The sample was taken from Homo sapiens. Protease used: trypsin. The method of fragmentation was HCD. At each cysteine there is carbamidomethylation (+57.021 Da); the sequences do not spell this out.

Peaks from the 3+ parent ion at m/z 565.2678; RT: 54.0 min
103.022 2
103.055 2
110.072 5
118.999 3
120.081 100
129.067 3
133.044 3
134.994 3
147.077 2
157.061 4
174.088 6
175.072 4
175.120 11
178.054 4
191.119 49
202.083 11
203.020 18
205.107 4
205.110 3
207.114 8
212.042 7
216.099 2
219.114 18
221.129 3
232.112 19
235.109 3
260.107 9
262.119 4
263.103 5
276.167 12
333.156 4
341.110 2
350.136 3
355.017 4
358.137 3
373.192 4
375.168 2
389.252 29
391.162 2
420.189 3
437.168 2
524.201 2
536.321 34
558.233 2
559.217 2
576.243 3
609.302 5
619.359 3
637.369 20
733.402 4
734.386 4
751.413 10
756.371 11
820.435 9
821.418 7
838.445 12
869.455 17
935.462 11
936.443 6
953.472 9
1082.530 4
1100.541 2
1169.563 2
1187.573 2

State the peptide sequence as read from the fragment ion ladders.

The 3+ precursor at m/z 565.2678 corresponds to a neutral mass of 1692.782 Da.

y series, C-terminal residue first, counted from water plus a proton (19.018):
y1 175.120: +156.102 = R
y2 276.167: +101.047 = T
y3 389.252: +113.085 = L/I
y4 536.321: +147.069 = F
y5 637.369: +101.048 = T
y6 751.413: +114.044 = N
y7 838.445: +87.032 = S
y8 953.472: +115.027 = perhaps D
y9 1100.541: +147.069 = F
y10 1187.573: +87.032 = S
Taking the last y ion from MH+ leaves 506.22 = unidentified residues

Stepping through the b ions from the N-terminus, beginning from a proton (1.007):
b2 219.114: +218.107 = a gap, perhaps A + F
b3 333.156: +114.042 = N
b4 420.189: +87.033 = S

Between the cleavages of b 420.189 and y 1187.573, by the precursor mass: 87.03 = S

That gives [218.107 Da]NSSSF[115.027 Da]SNTFLTR; these steps do not settle the rest. L stands for leucine or isoleucine, which have the same mass.

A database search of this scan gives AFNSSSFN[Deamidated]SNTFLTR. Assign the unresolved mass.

Gap 218.107 -> AF (218.106)
Gap 115.027 -> N[Deamidated] (115.027)
The whole peptide comes to 1692.774 Da, against 1692.782 measured.

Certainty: high, 99%
Peak annotations: y1 = 175.120, y2 = 276.167, y3 = 389.252, y4 = 536.321, y5 = 637.369, y6 = 751.413, y7 = 838.445, y8 = 953.472, y9 = 1100.541, y10 = 1187.573, b2 = 219.114, b3 = 333.156, b4 = 420.189, y5-H2O = 619.359, y6-H2O = 733.402, y6-NH3 = 734.386, y7-H2O = 820.435, y7-NH3 = 821.418, y8-H2O = 935.462, y8-NH3 = 936.443, y9-H2O = 1082.530, y10-H2O = 1169.563, b6-H2O = 576.243, a2 = 191.119, int. SS-CO = 147.077, int. SS-H2O = 157.061, int. NS-CO = 174.088, int. SS = 175.072, int. NS = 202.083, int. SF-CO = 207.114, int. NT = 216.099, int. SF = 235.109, int. FN = 262.119, int. FN[Deamidated] = 263.103, int. SFN[Deamidated] = 350.136, int. SSFN[Deamidated] = 437.168, F immonium = 120.081